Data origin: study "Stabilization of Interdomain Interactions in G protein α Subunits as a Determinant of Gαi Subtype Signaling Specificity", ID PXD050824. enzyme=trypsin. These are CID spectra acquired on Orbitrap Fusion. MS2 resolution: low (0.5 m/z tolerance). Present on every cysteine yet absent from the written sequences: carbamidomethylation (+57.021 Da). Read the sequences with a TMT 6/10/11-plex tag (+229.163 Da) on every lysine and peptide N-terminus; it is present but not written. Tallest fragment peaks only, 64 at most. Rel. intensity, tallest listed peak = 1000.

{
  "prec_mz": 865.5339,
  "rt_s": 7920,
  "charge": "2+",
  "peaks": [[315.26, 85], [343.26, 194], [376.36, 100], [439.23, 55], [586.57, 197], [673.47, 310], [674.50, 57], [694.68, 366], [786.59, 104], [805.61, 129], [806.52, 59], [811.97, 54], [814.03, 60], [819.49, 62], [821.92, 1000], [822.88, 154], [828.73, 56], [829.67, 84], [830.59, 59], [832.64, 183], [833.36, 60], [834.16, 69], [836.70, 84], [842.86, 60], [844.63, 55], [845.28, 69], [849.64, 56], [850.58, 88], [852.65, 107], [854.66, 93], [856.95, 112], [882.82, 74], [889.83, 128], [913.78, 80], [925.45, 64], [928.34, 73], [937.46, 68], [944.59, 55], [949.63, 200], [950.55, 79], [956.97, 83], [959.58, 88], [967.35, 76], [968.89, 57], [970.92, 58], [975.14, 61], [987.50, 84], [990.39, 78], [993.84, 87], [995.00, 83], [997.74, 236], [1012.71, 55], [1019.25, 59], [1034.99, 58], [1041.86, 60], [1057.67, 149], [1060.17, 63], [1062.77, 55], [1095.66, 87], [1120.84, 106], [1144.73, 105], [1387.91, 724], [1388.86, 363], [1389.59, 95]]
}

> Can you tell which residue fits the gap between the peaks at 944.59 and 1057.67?
Difference 113.08, in line with leucine or isoleucine (L/I) (residue mass 113.08).

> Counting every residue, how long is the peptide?
Peptide length = 12 residues.

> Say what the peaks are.
315.26 = a1; 343.26 = b1; 376.36 = y1; 586.57 = y3; 673.47 = y4; 674.50 = y4 isotope; 694.68 = y11++; 786.59 = y5; 944.59 = b7; 949.63 = y6; 950.55 = y6 isotope; 1057.67 = b8; 1062.77 = y7; 1144.73 = b9; 1387.91 = y11; 1388.86 = y11 isotope

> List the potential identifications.
IPGGNIYISPLK
Conf.: almost certain, 99%
Alternatives: none

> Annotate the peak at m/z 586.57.
For m/z 586.57, the assignment is y3: the last 3 residues (PLK), charge 1+.

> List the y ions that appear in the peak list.
y1, y3, y4, y5, y6, y7 and y11.

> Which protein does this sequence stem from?
Retinoblastoma-associated protein (RB1, P06400), residues 799 to 810.